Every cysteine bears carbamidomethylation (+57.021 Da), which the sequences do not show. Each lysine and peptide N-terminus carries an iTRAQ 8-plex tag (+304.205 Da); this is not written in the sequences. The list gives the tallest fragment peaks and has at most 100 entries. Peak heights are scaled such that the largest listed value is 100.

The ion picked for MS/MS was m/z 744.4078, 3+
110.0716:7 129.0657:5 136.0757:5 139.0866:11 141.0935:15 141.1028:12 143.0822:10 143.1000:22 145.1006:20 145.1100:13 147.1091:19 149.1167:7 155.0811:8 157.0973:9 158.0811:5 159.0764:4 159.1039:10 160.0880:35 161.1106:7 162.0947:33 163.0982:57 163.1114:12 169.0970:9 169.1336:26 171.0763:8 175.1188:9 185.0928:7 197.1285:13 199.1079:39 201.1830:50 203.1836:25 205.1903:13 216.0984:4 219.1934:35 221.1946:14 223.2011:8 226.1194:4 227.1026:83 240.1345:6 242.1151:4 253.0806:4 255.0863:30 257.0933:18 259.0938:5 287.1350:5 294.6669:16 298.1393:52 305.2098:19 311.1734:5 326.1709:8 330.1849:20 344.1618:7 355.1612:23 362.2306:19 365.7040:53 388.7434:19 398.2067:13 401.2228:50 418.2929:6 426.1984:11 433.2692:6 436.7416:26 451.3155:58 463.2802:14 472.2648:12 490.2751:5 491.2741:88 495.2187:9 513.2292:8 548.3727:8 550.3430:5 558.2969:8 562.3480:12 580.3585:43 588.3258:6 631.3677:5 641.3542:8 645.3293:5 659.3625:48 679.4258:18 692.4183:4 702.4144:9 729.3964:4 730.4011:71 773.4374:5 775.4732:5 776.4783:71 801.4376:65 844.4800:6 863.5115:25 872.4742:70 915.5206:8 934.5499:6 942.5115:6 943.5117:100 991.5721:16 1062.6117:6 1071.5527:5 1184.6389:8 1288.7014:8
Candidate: GEPAAAAAPEAGASPVEK (prob. 0.99)
PTMs: only the fixed ones
Molecular formula: C83[13C]14H159N25[15N]2O32
Calculated monoisotopic mass: 2230.2055 Da
Precursor mass error: -1.8 ppm
Matched intensity: 48%
Protein's organism: Homo sapiens
Residues whose order the peaks leave open: P9-E10
Interpreted peaks:
y1 +K 451.3155
y2 +E 580.3585
y3 +V 679.4258
y4 +P 776.4783
y4++ 388.7434
y5 +S 863.5115
y6 +A 934.5499
y7 +G 991.5721
y8 +A 1062.6117
y10 +PE 1288.7014
b1 +G 362.2306
b2 +E 491.2741
b3 +P 588.3258
b4 +A 659.3625
b5 +A 730.4011
b6 +A 801.4376
b7 +A 872.4742
b8 +A 943.5117
y2-H2O 562.3480
b4-H2O 641.3542
a2 463.2802
a4 631.3677
a6 773.4374
a7 844.4800
a8 915.5206
internal-GAS 216.0984
internal-PAA 240.1345
internal-AGAS 287.1350
internal-EPA 298.1393
internal-PVE 326.1709
internal-PEAG 355.1612
internal-PEAGA 426.1984
internal-PEAGAS 513.2292
cleaved tag 305.2098

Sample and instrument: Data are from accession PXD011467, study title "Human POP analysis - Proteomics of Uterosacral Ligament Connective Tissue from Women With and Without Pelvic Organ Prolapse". The biological material was derived from Homo sapiens. The peptides come from proteins digested with trypsin. Measured on Q Exactive.